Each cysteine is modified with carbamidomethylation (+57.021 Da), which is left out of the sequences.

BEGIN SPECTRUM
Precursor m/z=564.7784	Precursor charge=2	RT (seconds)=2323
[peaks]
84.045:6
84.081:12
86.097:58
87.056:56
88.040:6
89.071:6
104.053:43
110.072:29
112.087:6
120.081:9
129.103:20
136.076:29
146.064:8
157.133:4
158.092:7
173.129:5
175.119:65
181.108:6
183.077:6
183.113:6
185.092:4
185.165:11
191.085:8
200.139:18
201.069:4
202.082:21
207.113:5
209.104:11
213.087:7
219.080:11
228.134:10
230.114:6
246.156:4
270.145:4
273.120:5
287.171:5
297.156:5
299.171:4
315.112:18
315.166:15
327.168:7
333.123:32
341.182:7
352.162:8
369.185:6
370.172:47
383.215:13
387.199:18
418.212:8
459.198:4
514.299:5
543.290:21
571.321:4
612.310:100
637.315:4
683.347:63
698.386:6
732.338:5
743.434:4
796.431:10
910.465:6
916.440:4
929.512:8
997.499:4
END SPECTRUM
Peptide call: MSNLAS[Dehydrated]GVPDR - 90%
Theoretical neutral mass: 1127.5393 Da
Matched intensity: 70%
Peaks accounted for: 612.310 y6 | 175.119 y1 | 683.347 y7 | 86.097 immonium L/I | 87.056 immonium N | 370.172 y3-NH3 | 104.053 immonium M | 333.123 b3 | 543.290 y5 | 202.082 internal SN | 387.199 y3 | 200.139 internal NL-CO | 315.112 b3-H2O | 315.166 internal SNL | 219.080 b2 | 796.431 y8 | 228.134 internal NL | 191.085 a2 | 213.087 internal PD | 158.092 y1-NH3 | 369.185 y3-H2O | 88.040 immonium D | 112.087 immonium R-NH3 | 273.120 y2-NH3 | 297.156 internal AS[Dehydrated]GV | 299.171 internal NLA | 201.069 b2-H2O | 185.092 internal PD-CO | 997.499 y10

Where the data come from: Taxonomy: Arabidopsis thaliana. Recorded for this sample: treatment: bait: anti-FLAG immunoprecipitation; extract: anti-FLAG immunoprecipitate. Protein digestion was performed with trypsin. Fragment spectra were generated by HCD and measured on Q Exactive.